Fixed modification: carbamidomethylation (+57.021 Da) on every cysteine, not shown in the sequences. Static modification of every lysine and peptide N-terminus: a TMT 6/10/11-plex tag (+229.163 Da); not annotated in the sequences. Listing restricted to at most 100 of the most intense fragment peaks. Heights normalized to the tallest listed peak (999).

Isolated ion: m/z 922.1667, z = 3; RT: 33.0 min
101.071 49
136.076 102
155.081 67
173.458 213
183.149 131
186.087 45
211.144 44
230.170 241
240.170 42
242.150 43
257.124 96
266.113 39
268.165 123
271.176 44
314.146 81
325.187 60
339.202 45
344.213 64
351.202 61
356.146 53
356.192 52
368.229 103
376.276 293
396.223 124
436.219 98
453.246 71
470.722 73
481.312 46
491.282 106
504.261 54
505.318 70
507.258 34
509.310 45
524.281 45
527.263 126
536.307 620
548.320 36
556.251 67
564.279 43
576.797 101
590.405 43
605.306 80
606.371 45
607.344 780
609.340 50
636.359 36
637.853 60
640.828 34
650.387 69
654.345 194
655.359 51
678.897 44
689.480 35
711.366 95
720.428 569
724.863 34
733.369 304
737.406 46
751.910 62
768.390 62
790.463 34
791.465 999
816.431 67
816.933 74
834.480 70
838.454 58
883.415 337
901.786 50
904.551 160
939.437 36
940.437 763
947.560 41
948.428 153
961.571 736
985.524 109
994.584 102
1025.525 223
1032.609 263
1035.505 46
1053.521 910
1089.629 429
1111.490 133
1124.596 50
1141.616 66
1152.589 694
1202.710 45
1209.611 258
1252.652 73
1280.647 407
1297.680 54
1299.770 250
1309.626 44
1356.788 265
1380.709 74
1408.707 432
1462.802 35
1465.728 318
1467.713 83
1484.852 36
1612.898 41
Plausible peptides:
  NFYGGN(+0.98)GIVGAQGPLGAGIALACK | 99%
PTMs: deamidation on N6; Monoisotopic mass: 2763.4784 Da; Mass error: -0.0 ppm; Explained intensity: 77%; Source protein: Pyruvate dehydrogenase E1 component subunit alpha, testis-specific form, mitochondrial (PDHA2, P29803); Location: 157-180
Peaks accounted for: y1 376.276, y2 536.307, y3 607.344, y4 720.428, y5 791.465, y6 904.551, y7 961.571, y8 1032.609, y9 1089.629, y10 1202.710, y11 1299.770, y11++ 650.387, y12 1356.788, y12++ 678.897, y13 1484.852, y15 1612.898, b1 344.213, b2 491.282, b3 654.345, b4 711.366, b5 768.390, b6 883.415, b7 940.437, b8 1053.521, b9 1152.589, b10 1209.611, b11 1280.647, b12 1408.707, b13 1465.728, b8-H2O 1035.505, a8 1025.525, a9 1124.596, a11 1252.652, a12 1380.709, int. GP 155.081, int. PL-CO 183.149, int. QG 186.087, int. PL 211.144, int. LGA 242.150, int. GAQ 257.124, int. GPL 268.165, int. GAQG 314.146, int. GPLG 325.187, int. PLGA 339.202, int. VGAQ 356.192, int. QGPL 396.223, int. PLGAGI 509.310, immonium Q 101.071, immonium Y 136.076, tag ion 230.170

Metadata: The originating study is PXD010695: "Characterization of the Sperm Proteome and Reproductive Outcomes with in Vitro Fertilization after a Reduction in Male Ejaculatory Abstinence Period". The sample was obtained from Homo sapiens. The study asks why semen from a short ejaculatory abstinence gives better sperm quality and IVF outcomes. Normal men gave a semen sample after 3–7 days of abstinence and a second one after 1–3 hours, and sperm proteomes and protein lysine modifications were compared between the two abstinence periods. The digesting enzyme was trypsin. Spectra from Orbitrap Fusion, fragmentation method HCD.